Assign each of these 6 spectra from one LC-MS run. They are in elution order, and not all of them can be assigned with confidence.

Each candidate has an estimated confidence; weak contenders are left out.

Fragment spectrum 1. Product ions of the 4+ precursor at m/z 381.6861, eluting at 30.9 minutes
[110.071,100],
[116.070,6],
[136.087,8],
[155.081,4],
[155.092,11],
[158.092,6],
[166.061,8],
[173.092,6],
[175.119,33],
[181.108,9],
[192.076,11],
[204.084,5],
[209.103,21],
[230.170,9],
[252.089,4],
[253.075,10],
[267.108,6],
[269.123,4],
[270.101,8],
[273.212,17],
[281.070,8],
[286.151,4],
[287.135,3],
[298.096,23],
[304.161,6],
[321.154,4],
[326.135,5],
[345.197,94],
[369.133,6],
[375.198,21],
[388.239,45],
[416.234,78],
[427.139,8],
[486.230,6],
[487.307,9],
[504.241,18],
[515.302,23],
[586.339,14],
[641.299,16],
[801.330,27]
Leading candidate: [TMT6plex]-DAVAHC[Carbamidomethyl]HEAER [99%]
Molecular formula: C59[13C]4H99N20[15N]O21S; Precursor mass error: +0.2 ppm; Stretches of unproven order: none
Annotation: {"imm(H)": 110.07, "y1-NH3+": 158.09, "y1+": 175.12, "internal AH-CO": 181.11, "internal AH": 209.10, "intact tag": 230.17, "internal HE": 267.11, "internal HC[Carbamidomethyl]-CO": 270.10, "y2-H2O+": 286.15, "y2-NH3+": 287.14, "internal HC[Carbamidomethyl]": 298.10, "y2+": 304.16, "y5++": 321.15, "b1+": 345.20, "internal AHC[Carbamidomethyl]": 369.13, "y3+": 375.20, "a2+": 388.24, "b2+": 416.23, "internal C[Carbamidomethyl]HE": 427.14, "y4-H2O+": 486.23, "a3+": 487.31, "y4+": 504.24, "b3+": 515.30, "b4+": 586.34, "y5+": 641.30, "y6+": 801.33}

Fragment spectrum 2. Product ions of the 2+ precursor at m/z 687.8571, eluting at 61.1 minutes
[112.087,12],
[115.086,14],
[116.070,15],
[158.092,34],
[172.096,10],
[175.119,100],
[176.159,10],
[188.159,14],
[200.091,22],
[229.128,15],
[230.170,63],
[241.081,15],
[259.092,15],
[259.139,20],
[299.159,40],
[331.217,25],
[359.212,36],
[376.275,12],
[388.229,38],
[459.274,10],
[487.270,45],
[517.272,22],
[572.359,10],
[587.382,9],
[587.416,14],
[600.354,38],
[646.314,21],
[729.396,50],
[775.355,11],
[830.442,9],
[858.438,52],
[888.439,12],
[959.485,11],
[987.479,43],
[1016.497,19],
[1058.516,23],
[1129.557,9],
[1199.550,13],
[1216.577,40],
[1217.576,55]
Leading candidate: [TMT6plex]-EQLEEEAAAR [99%]
Molecular formula: C54[13C]4H96N15[15N]O22; Precursor mass error: +0.5 ppm; Species: Homo sapiens; Stretches of unproven order: none
Annotation: {"imm(R-NH3)": 112.09, "y1-NH3+": 158.09, "y1+": 175.12, "y2-NH3+": 229.13, "intact tag": 230.17, "internal EE-H2O": 241.08, "internal EE": 259.09, "y5++": 259.14, "a1+": 331.22, "b1+": 359.21, "y4+": 388.23, "a2+": 459.27, "b2+": 487.27, "y5+": 517.27, "a3+": 572.36, "b3+": 600.35, "y6+": 646.31, "b4+": 729.40, "y7+": 775.36, "a5+": 830.44, "b5+": 858.44, "y8+": 888.44, "a6+": 959.49, "b6+": 987.48, "y9+": 1016.50, "b7+": 1058.52, "b8+": 1129.56}

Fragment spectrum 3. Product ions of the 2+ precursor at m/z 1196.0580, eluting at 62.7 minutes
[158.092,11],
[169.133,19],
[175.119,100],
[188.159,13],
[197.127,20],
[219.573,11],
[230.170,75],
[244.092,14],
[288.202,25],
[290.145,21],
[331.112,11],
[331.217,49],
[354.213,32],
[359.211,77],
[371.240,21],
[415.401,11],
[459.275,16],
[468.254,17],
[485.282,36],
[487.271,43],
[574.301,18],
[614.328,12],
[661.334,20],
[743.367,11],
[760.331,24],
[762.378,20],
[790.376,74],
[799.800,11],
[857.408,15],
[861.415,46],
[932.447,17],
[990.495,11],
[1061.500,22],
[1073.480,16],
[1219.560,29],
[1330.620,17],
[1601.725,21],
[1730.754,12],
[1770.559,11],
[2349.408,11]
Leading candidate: [TMT6plex]-EQSSEAAETGVSENEENPVR [99%]
Molecular formula: C93[13C]4H156N27[15N]O42; Precursor mass error: -0.9 ppm; Species: Homo sapiens; Stretches of unproven order: T9-G10, S12-E13, P18-V19
Annotation: {"y1-NH3+": 158.09, "internal PV-CO": 169.13, "y1+": 175.12, "internal PV": 197.13, "intact tag": 230.17, "internal EN": 244.09, "a1+": 331.22, "y3-NH3+": 354.21, "b1+": 359.21, "y3+": 371.24, "a2+": 459.28, "y4-NH3+": 468.25, "y4+": 485.28, "b2+": 487.27, "b3+": 574.30, "y5+": 614.33, "b4+": 661.33, "y6+": 743.37, "a5+": 762.38, "b5+": 790.38, "y7+": 857.41, "b6+": 861.42, "b7+": 932.45, "b8+": 1061.50, "y9+": 1073.48, "b10+": 1219.56, "y12+": 1330.62, "y15+": 1601.73}

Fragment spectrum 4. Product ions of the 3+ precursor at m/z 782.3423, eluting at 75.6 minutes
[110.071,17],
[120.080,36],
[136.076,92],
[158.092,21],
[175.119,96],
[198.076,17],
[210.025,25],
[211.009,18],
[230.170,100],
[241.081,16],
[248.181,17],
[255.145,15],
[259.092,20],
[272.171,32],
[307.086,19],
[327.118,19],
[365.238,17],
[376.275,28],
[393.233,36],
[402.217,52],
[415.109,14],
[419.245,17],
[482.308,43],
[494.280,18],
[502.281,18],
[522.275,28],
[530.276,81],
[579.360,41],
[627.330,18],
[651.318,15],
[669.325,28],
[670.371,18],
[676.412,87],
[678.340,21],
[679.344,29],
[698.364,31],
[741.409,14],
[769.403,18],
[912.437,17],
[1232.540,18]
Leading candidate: [TMT6plex]-GDQPAAS[Phospho]GDSDDDEPPPLPR [65%]; alternatively [TMT6plex]-GDQPAASGDS[Phospho]DDDEPPPLPR [35%]
Positional isomers that this scan does not fully resolve.
Species: Homo sapiens
Annotation (first sequence): {"y1-NH3+": 158.09, "y1+": 175.12, "intact tag": 230.17, "y2-NH3+": 255.15, "y2+": 272.17, "b2+": 402.22, "y4+": 482.31, "a3+": 502.28, "b3+": 530.28, "y5+": 579.36, "b4+": 627.33, "a5+": 670.37, "y6+": 676.41, "b5+": 698.36, "a6+": 741.41, "b6+": 769.40}

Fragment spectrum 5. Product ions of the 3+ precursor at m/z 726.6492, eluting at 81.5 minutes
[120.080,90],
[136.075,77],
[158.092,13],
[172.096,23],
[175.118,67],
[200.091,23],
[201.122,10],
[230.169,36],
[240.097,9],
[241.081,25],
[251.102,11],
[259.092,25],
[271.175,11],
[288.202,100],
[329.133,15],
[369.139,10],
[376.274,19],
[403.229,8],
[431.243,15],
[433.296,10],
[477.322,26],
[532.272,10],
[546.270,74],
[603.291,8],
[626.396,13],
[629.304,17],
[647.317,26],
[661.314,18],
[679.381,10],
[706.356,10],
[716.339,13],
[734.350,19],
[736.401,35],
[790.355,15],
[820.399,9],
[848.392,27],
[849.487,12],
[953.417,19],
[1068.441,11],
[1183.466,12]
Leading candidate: [TMT6plex]-GSGDTSNFDDYEEEDIR [99%]
Molecular formula: C87[13C]4H133N22[15N]O39; Precursor mass error: +1.0 ppm; Species: Homo sapiens; Stretches of unproven order: G1-G3
Annotation: {"imm(F)": 120.08, "imm(Y)": 136.08, "y1-NH3+": 158.09, "y1+": 175.12, "intact tag": 230.17, "internal EE-H2O": 241.08, "internal EE": 259.09, "y2-NH3+": 271.18, "y2+": 288.20, "y3+": 403.23, "b3+": 431.24, "y4+": 532.27, "b4+": 546.27, "b5-H2O+": 629.30, "b5+": 647.32, "y5+": 661.31, "a6+": 706.36, "b6-H2O+": 716.34, "b6+": 734.35, "y6+": 790.36, "a7+": 820.40, "b7+": 848.39, "y7+": 953.42, "y8+": 1068.44, "y9+": 1183.47}

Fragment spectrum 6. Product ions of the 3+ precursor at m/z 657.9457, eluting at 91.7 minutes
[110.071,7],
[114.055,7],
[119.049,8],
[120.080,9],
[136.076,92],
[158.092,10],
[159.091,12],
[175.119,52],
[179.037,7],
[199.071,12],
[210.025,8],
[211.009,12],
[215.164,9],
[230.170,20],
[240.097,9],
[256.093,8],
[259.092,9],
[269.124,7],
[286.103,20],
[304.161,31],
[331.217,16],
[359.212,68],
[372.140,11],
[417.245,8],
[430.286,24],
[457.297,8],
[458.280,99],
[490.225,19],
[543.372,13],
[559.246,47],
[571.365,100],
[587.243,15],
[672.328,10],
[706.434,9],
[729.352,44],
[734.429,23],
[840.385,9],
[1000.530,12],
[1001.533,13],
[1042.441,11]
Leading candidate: [TMT6plex]-EVLYDS[Phospho]EGLS[Phospho]GEER [98%]
Molecular formula: C74[13C]4H125N18[15N]O36P2; Precursor mass error: +1.9 ppm; Species: Homo sapiens; Stretches of unproven order: D5-S10, G11-E12
Annotation: {"imm(Y)": 136.08, "y1-NH3+": 158.09, "y1+": 175.12, "intact tag": 230.17, "internal EE": 259.09, "y2+": 304.16, "a1+": 331.22, "b1+": 359.21, "a2+": 430.29, "b2+": 458.28, "y4+": 490.23, "a3+": 543.37, "y5-H3PO4+": 559.25, "b3+": 571.37, "y6-H3PO4+": 672.33, "a4+": 706.43, "y7-H3PO4+": 729.35, "b4+": 734.43}

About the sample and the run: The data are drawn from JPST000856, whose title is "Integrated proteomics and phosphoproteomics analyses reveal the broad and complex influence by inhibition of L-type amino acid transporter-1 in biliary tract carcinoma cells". The sample analysed here came from Homo sapiens. Sample conditions: strain: KKU-100; material: biliary tract cancer cells; extract: whole proteome. The proteins underwent trypsin digestion. The peptides were measured on Q Exactive.